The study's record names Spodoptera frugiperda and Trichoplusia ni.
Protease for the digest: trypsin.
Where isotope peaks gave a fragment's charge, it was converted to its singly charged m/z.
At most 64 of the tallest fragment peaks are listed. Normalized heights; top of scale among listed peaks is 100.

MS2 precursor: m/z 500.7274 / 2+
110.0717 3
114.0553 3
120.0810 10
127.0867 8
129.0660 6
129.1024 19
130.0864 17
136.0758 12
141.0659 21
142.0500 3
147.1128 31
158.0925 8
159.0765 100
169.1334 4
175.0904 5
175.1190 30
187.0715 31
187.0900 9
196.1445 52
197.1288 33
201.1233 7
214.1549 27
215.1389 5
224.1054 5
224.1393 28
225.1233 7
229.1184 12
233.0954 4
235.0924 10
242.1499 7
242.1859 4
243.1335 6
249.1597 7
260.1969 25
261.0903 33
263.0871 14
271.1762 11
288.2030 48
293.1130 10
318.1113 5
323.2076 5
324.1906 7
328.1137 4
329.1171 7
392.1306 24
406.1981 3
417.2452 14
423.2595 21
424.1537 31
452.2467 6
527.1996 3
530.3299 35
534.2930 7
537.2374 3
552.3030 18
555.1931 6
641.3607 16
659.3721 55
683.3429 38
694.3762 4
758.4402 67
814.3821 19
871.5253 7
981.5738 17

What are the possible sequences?
DAMMEYLK
Chance of being right: 0.99

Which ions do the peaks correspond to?
129.1024 is y(1)-H2O, 130.0864 is y(1)-NH3, 136.0758 is imm. Y, 147.1128 is y(1), 159.0765 is a(2), 187.0715 is b(2), 242.1859 is y(2)-H2O, 260.1969 is y(2), 318.1113 is b(3), 392.1306 is MME internal, 406.1981 is EYL internal, 423.2595 is y(3), 424.1537 is MEY internal, 534.2930 is y(4)-H2O, 537.2374 is MEYL internal, 552.3030 is y(4), 555.1931 is MMEY internal, 683.3429 is y(5), 814.3821 is y(6)

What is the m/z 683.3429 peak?
m/z 683.3429 is labelled y(5), which refers to the last 5 residues (MEYLK), charge 1+.